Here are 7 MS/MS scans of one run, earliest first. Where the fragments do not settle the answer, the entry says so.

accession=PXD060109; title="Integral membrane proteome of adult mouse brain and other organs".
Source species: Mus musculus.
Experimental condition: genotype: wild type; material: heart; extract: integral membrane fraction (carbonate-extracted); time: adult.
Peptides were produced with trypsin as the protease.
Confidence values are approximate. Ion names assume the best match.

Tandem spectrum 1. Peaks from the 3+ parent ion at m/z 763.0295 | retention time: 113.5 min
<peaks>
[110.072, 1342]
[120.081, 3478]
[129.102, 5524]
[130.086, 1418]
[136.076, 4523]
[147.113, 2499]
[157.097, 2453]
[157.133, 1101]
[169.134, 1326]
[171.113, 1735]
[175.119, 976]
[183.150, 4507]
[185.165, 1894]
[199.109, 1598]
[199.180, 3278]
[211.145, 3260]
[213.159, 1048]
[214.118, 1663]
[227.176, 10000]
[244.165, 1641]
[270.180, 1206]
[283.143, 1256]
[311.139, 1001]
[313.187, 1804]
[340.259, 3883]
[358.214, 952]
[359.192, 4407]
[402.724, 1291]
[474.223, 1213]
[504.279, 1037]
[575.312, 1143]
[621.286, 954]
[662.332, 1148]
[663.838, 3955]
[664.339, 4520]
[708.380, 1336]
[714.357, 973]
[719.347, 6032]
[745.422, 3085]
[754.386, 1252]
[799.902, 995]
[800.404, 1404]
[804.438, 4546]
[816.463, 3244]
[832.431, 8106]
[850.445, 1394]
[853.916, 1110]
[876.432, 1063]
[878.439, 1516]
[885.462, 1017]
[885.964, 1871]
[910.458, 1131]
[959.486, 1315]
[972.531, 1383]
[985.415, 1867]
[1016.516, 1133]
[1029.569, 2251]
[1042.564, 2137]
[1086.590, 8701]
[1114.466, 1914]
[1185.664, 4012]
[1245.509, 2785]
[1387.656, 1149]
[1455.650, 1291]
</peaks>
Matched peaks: 147.113 -> y1 +K, 359.192 -> y3 +PS[Formyl], 474.223 -> y4 +D, 621.286 -> y5 +F, 985.415 -> y8 +SNY, 1114.466 -> y9 +E, 1245.509 -> y10 +M, 1455.650 -> y12 +PI, 662.332 -> b5, 719.347 -> b6 +G, 832.431 -> b7 +L, 1042.564 -> b9 +PI, 129.102 -> y1-H2O, 130.086 -> y1-NH3, 804.438 -> a7, 120.081 -> immonium F, 136.076 -> immonium Y
First choice: YREVNGLPIMESNYFDPS[Formyl]K - fairly confident, 85%
Theoretical neutral mass: 2286.0627 Da; From protein: NADH dehydrogenase [ubiquinone] 1 beta subcomplex subunit 11, mitochondrial (Ndufb11, O09111); Location: 126-144; Species: Mus musculus

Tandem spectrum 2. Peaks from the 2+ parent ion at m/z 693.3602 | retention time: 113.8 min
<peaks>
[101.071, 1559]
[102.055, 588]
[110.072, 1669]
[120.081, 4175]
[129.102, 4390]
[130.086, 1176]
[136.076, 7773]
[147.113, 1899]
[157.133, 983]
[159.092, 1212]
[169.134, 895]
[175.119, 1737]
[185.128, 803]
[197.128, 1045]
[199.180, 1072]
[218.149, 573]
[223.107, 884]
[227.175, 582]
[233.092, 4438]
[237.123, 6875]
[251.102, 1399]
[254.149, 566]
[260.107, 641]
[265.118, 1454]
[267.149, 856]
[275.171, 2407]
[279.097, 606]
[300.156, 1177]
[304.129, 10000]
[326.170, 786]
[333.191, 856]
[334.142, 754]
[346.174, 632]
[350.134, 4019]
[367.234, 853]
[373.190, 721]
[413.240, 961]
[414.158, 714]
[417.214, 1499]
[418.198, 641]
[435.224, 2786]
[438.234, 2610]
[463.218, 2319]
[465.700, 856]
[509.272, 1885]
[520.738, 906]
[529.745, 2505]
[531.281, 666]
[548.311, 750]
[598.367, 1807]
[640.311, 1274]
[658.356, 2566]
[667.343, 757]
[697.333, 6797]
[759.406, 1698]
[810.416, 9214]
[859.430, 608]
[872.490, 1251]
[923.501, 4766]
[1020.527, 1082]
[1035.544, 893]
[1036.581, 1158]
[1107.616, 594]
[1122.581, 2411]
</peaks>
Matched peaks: 147.113 -> y1 +K, 218.149 -> y2 +A, 275.171 -> y3 +G, 438.234 -> y4 +Y, 509.272 -> y5 +A, 640.311 -> y6 +M, 697.333 -> y7 +G, 810.416 -> y8 +I, 923.501 -> y9 +I, 1036.581 -> y10 +L, 1107.616 -> y11 +A, 279.097 -> b2 +[Formyl]-YS, 350.134 -> b3 +A, 463.218 -> b4 +L, 129.102 -> y1-H2O, 130.086 -> y1-NH3, 859.430 -> b8-H2O, 251.102 -> a2, 435.224 -> a4, 260.107 -> internal-GMA, 373.190 -> internal-IGMA, 136.076 -> immonium Y
First choice: [Formyl]-YSALIIGMAYGAK - leaning, 65%; else YS[Formyl]ALIIGMAYGAK - doubtful, 20%
From protein: ATP synthase F(0) complex subunit e, mitochondrial (Atp5me, Q06185); Location: 16-28; Species: Mus musculus

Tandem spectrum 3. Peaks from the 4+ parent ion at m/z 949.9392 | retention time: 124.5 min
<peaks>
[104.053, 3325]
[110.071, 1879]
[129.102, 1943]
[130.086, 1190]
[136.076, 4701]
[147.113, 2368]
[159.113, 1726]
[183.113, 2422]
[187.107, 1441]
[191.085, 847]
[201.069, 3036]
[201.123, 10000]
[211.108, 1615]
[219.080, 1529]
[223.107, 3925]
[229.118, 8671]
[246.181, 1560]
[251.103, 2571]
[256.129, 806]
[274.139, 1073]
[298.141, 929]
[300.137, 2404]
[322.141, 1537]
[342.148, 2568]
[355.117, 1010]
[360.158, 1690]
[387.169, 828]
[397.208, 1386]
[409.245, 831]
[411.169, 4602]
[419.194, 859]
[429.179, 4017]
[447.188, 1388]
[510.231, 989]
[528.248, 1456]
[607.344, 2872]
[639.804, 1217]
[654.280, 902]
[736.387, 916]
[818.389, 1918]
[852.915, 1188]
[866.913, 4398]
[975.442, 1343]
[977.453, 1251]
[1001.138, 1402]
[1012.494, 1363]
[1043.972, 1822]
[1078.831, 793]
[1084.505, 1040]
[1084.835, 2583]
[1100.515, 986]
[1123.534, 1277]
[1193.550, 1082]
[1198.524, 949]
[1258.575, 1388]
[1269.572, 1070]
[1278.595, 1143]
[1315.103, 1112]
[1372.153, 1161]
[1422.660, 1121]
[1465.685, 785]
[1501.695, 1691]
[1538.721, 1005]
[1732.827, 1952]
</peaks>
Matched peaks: 147.113 -> y1 +K, 246.181 -> y2 +V, 409.245 -> y3 +Y, 607.344 -> y5 +PT, 736.387 -> y6 +E, 1012.494 -> y8 +FE, 1278.595 -> y10 +HT[Formyl], 639.804 -> y10^2, 1538.721 -> y12 +PY, 818.389 -> y13^2 +P, 1732.827 -> y14 +P, 866.913 -> y14^2, 975.442 -> y16^2 +GC[Carbamidomethyl], 1043.972 -> y17^2 +H, 1100.515 -> y18^2 +L, 1193.550 -> y19^2 +W, 1465.685 -> y24^2, 977.453 -> y24^3, 1001.138 -> y25^3 +A, 1084.505 -> y27^3 +SY, 229.118 -> b2 +EV, 360.158 -> b3 +M, 447.188 -> b4 +S, 129.102 -> y1-H2O, 130.086 -> y1-NH3, 1123.534 -> y9-H2O, 211.108 -> b2-H2O, 342.148 -> b3-H2O, 429.179 -> b4-H2O, 528.248 -> b5-H2O, 201.123 -> a2, 419.194 -> a4, 159.113 -> internal-SV-CO, 187.107 -> internal-SV, 191.085 -> internal-MS-CO, 201.069 -> internal-MS-H2O, 219.080 -> internal-MS, 223.107 -> internal-SY-CO, 251.103 -> internal-SY, 256.129 -> internal-SVS-H2O, 274.139 -> internal-SVS, 322.141 -> internal-SYA, 355.117 -> internal-HGC[Carbamidomethyl], 104.053 -> immonium M, 110.071 -> immonium H, 136.076 -> immonium Y, 1084.835 -> y27^3+i
First choice: EVMSVSYASTNLEWLHGC[Carbamidomethyl]PPPYHT[Formyl]FEEPTYVK - fairly confident, 90%
Theoretical neutral mass: 3795.7225 Da

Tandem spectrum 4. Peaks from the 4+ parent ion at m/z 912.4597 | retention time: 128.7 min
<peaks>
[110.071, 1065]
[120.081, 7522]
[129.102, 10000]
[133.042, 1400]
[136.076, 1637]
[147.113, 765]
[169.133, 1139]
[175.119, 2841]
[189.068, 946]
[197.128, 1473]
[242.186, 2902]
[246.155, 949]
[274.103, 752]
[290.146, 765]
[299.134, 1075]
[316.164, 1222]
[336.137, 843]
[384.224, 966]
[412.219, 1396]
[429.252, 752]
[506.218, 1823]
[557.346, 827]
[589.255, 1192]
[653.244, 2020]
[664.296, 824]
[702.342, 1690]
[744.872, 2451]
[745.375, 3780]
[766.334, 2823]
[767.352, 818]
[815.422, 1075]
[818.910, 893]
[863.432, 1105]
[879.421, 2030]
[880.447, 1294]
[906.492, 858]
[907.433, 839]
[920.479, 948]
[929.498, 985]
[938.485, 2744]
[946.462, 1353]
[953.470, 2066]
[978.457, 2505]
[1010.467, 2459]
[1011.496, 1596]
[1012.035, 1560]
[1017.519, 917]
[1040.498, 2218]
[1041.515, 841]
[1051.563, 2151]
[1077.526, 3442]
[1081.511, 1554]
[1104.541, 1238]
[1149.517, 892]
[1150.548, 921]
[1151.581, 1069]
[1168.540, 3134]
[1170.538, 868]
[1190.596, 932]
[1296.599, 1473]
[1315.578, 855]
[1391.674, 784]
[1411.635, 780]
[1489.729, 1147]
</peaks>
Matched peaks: 175.119 -> y1 +R, 290.146 -> y2 +D, 506.218 -> y4 +SE, 653.244 -> y5 +M[Oxidation], 766.334 -> y6 +I, 879.421 -> y7 +L, 1010.467 -> y8 +M, 1081.511 -> y9 +A, 1168.540 -> y10 +S, 1296.599 -> y12 +GA, 1411.635 -> y13 +D, 242.186 -> b2 +LK, 557.346 -> b5 +PAF, 589.255 -> y5-CH4SO, 702.342 -> y6-CH4SO, 815.422 -> y7-CH4SO, 946.462 -> y8-CH4SO, 1104.541 -> y10-CH4SO, 197.128 -> b4-NH3^2, 929.498 -> b18-NH3^2, 274.103 -> internal-TDG, 316.164 -> internal-PAF, 429.252 -> internal-PAFI, 120.081 -> immonium F, 136.076 -> immonium Y
First choice: LKPAFIKPYGTVTAANS[Formyl]SFLTDGASAMLIM[Oxidation]SEDR - doubtful, 10%; else LKPAFIKPYGTVTAANSS[Formyl]FLTDGASAMLIM[Oxidation]SEDR - doubtful, 10%; else LKPAFIKPYGTVTAANSSFLT[Formyl]DGASAMLIM[Oxidation]SEDR - doubtful, 5%; else LKPAFIKPYGT[Formyl]VTAANSSFLTDGASAMLIM[Oxidation]SEDR - doubtful, 5%

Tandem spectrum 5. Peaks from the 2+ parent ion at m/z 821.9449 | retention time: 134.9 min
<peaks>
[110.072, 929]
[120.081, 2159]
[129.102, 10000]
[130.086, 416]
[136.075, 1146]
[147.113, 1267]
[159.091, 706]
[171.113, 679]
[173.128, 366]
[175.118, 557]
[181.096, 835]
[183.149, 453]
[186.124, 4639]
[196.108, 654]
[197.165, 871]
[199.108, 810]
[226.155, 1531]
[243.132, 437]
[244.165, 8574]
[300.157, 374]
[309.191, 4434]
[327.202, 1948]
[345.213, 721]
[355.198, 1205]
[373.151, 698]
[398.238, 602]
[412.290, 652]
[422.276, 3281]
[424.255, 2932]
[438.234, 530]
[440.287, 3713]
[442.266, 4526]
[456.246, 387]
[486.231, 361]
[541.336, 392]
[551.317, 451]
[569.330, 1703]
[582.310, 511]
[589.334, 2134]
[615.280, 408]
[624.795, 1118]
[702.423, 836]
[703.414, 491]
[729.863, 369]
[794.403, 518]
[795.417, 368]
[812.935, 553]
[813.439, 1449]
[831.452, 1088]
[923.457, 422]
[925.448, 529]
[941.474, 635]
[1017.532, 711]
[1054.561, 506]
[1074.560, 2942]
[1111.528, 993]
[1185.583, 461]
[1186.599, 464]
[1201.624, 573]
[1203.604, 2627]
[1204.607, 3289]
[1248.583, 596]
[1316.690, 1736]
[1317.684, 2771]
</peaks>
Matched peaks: 147.113 -> y1 +K, 244.165 -> y2 +P, 345.213 -> y3 +T, 442.266 -> y4 +P, 589.334 -> y5 +F, 702.423 -> y6 +L, 1017.532 -> y8 +WE, 1074.560 -> y9 +G, 1203.604 -> y10 +E, 1316.690 -> y11 +L, 199.108 -> b2 +[Formyl]-IG, 327.202 -> b3 +K, 440.287 -> b4 +L, 569.330 -> b5 +E, 941.474 -> b8 +GWE, 1054.561 -> b9 +L, 1201.624 -> b10 +F, 129.102 -> y1-H2O, 130.086 -> y1-NH3, 226.155 -> y2-H2O, 424.255 -> y4-H2O, 1185.583 -> y10-H2O, 181.096 -> b2-H2O, 309.191 -> b3-H2O, 422.276 -> b4-H2O, 551.317 -> b5-H2O, 923.457 -> b8-H2O, 171.113 -> a2, 412.290 -> a4, 541.336 -> a5, 812.935 -> p-H2O^2, 813.439 -> p-NH3^2, 186.124 -> internal-GK, 243.132 -> internal-LE, 300.157 -> internal-LEG, 373.151 -> internal-EGW, 486.231 -> internal-LEGW, 120.081 -> immonium F, 159.091 -> immonium W, 1204.607 -> y10+i, 1317.684 -> y11+i
First choice: [Formyl]-IGKLEGWELFPTPK - fairly confident, 85%
Theoretical neutral mass: 1641.8766 Da; From protein: NADH dehydrogenase [ubiquinone] 1 alpha subcomplex subunit 11 (Ndufa11, Q9D8B4); Location: 127-140; Species: Mus musculus

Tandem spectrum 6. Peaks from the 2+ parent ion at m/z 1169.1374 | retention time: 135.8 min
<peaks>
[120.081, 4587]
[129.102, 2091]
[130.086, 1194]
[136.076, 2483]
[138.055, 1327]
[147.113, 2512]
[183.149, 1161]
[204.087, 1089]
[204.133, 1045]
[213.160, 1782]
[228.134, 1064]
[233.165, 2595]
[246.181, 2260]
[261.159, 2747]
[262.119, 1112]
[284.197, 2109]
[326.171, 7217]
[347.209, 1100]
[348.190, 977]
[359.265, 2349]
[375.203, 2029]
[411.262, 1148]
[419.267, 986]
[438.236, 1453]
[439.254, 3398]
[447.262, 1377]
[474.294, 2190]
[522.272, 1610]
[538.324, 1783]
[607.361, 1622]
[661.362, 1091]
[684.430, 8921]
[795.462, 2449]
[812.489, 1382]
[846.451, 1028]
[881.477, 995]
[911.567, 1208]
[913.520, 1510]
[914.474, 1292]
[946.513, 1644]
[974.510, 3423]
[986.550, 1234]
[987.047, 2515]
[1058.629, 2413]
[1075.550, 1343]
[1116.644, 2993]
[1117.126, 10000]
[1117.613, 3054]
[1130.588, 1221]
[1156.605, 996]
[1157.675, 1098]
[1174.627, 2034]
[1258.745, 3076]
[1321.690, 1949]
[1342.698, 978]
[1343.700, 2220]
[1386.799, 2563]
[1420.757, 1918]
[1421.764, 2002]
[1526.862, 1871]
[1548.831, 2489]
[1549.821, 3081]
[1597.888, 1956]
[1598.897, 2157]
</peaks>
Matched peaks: 147.113 -> y1 +K, 204.133 -> y2 +G, 438.236 -> y4 +AY, 1342.698 -> y14, 213.160 -> b2 +IV, 284.197 -> b3 +A, 447.262 -> b4 +Y, 881.477 -> b8, 129.102 -> y1-H2O, 130.086 -> y1-NH3, 419.267 -> a4, 120.081 -> immonium F, 136.076 -> immonium Y, 1343.700 -> y14+i
First choice: IVAYLGTYIGGVTFSGSLVAYGK isolated at M+1 - fairly confident, 85%
Theoretical neutral mass: 2335.2464 Da; From protein: NAD(P) transhydrogenase, mitochondrial (Nnt, Q61941); Location: 740-762; Species: Mus musculus

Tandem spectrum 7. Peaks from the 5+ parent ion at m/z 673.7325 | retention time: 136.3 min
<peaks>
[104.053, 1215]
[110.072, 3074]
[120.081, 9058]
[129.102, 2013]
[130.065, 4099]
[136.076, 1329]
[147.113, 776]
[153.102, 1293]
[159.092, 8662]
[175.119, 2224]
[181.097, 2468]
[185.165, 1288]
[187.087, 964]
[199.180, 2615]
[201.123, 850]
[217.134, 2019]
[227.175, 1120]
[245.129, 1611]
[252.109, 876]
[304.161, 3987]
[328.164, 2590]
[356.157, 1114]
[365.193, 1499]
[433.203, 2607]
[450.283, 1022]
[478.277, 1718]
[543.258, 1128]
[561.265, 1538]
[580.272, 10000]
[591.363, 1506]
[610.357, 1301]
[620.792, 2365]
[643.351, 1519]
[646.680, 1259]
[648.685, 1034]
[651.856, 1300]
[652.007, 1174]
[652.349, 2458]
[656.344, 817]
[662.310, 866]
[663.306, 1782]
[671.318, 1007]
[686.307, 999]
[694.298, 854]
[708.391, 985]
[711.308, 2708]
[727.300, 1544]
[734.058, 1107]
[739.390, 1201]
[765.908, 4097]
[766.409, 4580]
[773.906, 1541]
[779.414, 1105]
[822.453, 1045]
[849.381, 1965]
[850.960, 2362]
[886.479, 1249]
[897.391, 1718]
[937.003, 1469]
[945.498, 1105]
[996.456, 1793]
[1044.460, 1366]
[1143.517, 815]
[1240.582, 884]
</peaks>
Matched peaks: no assignments
First choice: no reliable match